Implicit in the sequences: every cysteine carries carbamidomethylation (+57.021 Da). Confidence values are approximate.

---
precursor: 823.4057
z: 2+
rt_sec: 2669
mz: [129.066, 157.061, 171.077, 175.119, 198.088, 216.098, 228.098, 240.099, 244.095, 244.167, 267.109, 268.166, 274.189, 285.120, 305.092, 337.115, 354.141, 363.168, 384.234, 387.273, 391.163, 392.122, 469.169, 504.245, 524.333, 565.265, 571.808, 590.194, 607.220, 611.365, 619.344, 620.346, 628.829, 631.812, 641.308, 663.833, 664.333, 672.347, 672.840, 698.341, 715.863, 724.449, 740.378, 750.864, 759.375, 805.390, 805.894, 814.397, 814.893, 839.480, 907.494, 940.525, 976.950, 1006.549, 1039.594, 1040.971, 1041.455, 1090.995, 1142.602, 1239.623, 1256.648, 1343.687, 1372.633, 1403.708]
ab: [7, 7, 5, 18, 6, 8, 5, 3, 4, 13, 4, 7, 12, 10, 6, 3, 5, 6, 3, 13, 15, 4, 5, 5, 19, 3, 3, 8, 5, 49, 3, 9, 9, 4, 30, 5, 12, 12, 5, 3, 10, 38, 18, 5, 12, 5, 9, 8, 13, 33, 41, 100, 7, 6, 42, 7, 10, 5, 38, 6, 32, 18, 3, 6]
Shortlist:
1. ASSSNCVTDISHLVR | secure, 99%
Elemental formula: C66H112N22O25S
Precursor mass error: +4.8 ppm
Explained intensity: 44%
Bonds covered: 9 of 14
Protein: Nuclear autoantigenic sperm protein (NASP, P49321)
Precursor neutral mass: 1644.797 Da
Order not fixed by the main ion series: A1-C6
Annotation:
175.12	y1
228.10	b3-H2O
274.19	y2
387.27	y3
524.33	y4
590.19	b6-NH3
607.22	b6
611.37	y5
724.45	y6
814.40	precursor-H2O^2
814.89	precursor-NH3^2
839.48	y7
940.53	y8
1039.59	y9
1372.63	b13

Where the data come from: Sample: Homo sapiens. How were the ions fragmented? By HCD.